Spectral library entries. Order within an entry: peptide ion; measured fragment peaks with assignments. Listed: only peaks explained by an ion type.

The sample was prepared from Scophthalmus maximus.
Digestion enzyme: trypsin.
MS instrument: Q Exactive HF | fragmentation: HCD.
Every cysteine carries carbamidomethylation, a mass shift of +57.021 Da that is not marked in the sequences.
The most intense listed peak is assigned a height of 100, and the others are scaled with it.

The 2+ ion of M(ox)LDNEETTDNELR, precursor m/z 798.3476
  175.119 = 20 <y1>
  197.128 = 8 <b2-CH4SO>
  233.132 = 100 <a2>
  261.127 = 51 <b2>
  288.203 = 15 <y2>
  312.156 = 7 <b3-CH4SO>
  358.145 = 7 <b3-H2O>
  376.155 = 30 <b3>
  417.246 = 9 <y3>
  490.197 = 13 <b4>
  531.289 = 30 <y4>
  619.238 = 23 <b5>
  646.314 = 25 <y5>
  747.364 = 48 <y6>
  848.410 = 80 <y7>
  959.440 = 15 <y8-H2O>
  977.455 = 84 <y8>
  1106.492 = 44 <y9>
  1203.513 = 10 <y10-NH3>
  1220.535 = 53 <y10>
  1317.547 = 6 <y11-H2O>
  1318.538 = 22 <y11-NH3>
  1335.565 = 80 <y11>
  1448.649 = 8 <y12>
Estimated confidence: high